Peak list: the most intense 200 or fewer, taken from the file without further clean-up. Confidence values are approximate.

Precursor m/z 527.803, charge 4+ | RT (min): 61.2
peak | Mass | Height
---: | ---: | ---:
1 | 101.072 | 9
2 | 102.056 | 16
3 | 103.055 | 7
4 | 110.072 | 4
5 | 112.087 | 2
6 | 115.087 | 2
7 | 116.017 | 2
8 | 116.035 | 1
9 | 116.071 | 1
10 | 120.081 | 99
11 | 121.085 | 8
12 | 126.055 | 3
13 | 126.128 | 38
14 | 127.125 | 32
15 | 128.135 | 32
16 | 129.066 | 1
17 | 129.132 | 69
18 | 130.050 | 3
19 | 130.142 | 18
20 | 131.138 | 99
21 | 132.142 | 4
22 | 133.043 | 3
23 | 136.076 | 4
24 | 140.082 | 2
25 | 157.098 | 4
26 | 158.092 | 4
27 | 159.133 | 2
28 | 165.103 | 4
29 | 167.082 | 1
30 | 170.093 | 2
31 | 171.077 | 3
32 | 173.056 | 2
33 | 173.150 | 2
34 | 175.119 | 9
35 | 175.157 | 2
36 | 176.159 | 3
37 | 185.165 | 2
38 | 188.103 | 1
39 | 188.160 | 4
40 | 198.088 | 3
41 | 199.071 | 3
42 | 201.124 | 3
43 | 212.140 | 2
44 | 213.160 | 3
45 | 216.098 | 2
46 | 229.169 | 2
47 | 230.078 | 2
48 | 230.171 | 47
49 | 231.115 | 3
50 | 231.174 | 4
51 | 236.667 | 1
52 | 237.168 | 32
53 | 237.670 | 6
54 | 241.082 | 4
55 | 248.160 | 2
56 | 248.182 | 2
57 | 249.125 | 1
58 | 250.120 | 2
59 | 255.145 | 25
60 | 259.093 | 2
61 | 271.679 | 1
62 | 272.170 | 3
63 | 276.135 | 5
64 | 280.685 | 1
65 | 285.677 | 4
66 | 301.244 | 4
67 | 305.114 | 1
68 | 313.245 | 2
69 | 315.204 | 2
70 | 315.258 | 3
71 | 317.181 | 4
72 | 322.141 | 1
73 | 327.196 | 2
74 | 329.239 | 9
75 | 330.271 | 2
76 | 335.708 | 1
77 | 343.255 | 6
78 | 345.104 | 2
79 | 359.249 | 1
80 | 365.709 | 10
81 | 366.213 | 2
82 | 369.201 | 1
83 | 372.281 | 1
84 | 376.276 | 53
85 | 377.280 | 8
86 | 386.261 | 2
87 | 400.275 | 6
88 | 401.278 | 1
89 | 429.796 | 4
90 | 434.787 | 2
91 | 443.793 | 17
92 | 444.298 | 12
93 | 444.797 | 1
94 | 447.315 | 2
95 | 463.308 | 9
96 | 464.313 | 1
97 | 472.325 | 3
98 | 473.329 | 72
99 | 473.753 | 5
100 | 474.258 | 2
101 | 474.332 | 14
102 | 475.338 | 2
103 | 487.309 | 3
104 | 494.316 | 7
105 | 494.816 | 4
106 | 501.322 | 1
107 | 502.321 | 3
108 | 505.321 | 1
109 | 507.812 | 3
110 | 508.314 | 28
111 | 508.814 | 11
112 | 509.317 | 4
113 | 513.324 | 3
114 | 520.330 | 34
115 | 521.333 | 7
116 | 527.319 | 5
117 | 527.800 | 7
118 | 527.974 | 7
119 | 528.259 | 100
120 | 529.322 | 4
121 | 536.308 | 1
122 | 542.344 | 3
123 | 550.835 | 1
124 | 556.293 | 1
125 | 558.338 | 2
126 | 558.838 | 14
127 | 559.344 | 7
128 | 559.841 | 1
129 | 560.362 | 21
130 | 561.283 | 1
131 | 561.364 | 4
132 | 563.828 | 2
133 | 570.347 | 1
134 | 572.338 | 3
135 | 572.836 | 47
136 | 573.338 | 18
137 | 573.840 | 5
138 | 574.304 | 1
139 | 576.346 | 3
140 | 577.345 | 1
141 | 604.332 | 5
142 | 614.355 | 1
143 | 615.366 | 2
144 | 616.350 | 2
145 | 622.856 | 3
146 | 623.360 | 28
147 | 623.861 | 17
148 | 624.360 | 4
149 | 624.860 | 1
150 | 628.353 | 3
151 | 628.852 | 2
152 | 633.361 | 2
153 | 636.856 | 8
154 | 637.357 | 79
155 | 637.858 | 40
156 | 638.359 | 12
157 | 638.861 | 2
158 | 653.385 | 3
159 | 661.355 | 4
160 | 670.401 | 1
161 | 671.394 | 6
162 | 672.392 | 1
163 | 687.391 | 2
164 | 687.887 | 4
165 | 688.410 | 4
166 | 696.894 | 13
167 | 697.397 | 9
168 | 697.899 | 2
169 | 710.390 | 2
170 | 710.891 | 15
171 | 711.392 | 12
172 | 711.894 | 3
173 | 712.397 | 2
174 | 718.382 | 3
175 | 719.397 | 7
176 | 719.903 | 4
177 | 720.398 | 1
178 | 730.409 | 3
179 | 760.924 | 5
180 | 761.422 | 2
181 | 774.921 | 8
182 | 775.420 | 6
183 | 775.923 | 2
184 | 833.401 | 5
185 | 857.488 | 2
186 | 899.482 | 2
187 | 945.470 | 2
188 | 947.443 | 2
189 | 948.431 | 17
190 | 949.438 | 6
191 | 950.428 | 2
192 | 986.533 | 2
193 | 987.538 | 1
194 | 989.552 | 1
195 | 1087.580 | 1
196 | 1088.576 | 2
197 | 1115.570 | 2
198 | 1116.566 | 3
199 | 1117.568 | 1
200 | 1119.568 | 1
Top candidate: (tmt)-VAEK(tmt)EEEFQSPK(tmt)
Confidence: 99%
PTMs: a TMT 6/10/11-plex tag on the N-terminus, a TMT 6/10/11-plex tag on K4 and a TMT 6/10/11-plex tag on K12
Molecular formula: C86[13C]12H157N18[15N]3O29
Bonds covered: 10 of 11
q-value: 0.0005
From protein: Inter-alpha-trypsin inhibitor heavy chain 4 (ITIH4, A0ABI7XZM6)
Protein positions: 580-591
Taxon: Felis catus
Observed mass: 2107.183 Da
Annotation: [(376.276, "y(1)"), (473.329, "y(2)"), (237.168, "y(2) 2+"), (560.362, "y(3)"), (280.685, "y(3) 2+"), (329.239, "b(1)"), (400.275, "b(2)"), (443.793, "b(4) 2+"), (508.314, "b(5) 2+"), (572.836, "b(6) 2+"), (637.357, "b(7) 2+"), (710.891, "b(8) 2+"), (774.921, "b(9) 2+"), (359.249, "y(1)-NH3"), (271.679, "y(3)-H2O 2+"), (272.170, "y(3)-NH3 2+"), (671.394, "y(4)-NH3"), (335.708, "y(4)-H2O 2+"), (434.787, "b(4)-H2O 2+"), (563.828, "b(6)-H2O 2+"), (628.353, "b(7)-H2O 2+"), (301.244, "a(1)"), (372.281, "a(2)"), (501.322, "a(3)"), (527.800, "prec 4+"), (188.103, "int(QS-CO)"), (198.088, "int(QS-H2O)"), (216.098, "int(QS)"), (241.082, "int(EE-H2O)"), (259.093, "int(EE)"), (276.135, "int(FQ)"), (487.309, "int(EK(tmt))"), (616.350, "int(EK(tmt)E)"), (687.391, "int(AEK(tmt)E)"), (101.072, "imm. Q"), (102.056, "imm. E"), (120.081, "imm. F"), (230.171, "intact tag"), (126.128, "reporter ion"), (127.125, "reporter ion"), (128.135, "reporter ion"), (129.132, "reporter ion"), (130.142, "reporter ion"), (131.138, "reporter ion"), (121.085, "imm. F isotope"), (132.142, "reporter ion isotope"), (231.174, "intact tag isotope"), (237.670, "y(2) 2+ isotope"), (377.280, "y(1) isotope"), (401.278, "b(2) isotope"), (444.298, "b(4) 2+ isotope"), (444.797, "b(4) 2+ 2nd isotope"), (474.332, "y(2) isotope"), (475.338, "y(2) 2nd isotope"), (508.814, "b(5) 2+ isotope"), (509.317, "b(5) 2+ 2nd isotope"), (561.364, "y(3) isotope"), (573.338, "b(6) 2+ isotope"), (573.840, "b(6) 2+ 2nd isotope"), (628.852, "b(7)-H2O 2+ isotope"), (637.858, "b(7) 2+ isotope"), (638.359, "b(7) 2+ 2nd isotope"), (638.861, "b(7) 2+ 3rd isotope"), (672.392, "y(4)-NH3 isotope"), (711.392, "b(8) 2+ isotope"), (711.894, "b(8) 2+ 2nd isotope"), (712.397, "b(8) 2+ 3rd isotope"), (775.420, "b(9) 2+ isotope"), (775.923, "b(9) 2+ 2nd isotope")]

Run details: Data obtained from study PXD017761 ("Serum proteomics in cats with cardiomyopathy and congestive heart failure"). The material is from Felis catus. Sample details: material: serum. Peptides were produced with trypsin as the protease. Measured on Q Exactive.